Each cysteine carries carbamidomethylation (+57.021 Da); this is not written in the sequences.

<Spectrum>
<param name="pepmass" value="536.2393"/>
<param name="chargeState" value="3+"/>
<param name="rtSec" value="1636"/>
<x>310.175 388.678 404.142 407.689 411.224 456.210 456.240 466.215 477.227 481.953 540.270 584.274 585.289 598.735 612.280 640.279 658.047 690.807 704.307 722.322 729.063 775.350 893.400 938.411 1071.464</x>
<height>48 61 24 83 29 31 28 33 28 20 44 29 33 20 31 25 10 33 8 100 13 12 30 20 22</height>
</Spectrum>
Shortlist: {"YYRYEYEETYK": "very high"}
Modified residues: none | Theoretical neutral mass: 1605.6987 Da | Precursor error: -1.7 ppm | Explained intensity: 52% | Bond coverage: 6 of 10 | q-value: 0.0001 | Observed mass: 1605.696 Da
Marked peaks: [(310.175, "y2"), (407.689, "y6-H2O²⁺"), (411.224, "y3"), (466.215, "b3-NH3"), (540.270, "y4"), (612.280, "int YRYE"), (640.279, "b9-H2O²⁺"), (722.322, "y10²⁺"), (775.350, "b5"), (938.411, "b6")]

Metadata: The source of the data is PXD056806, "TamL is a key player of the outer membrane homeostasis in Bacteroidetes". The material is from Flavobacterium johnsoniae. Digestion was done with trypsin. Instrument for these spectra: timsTOF Pro.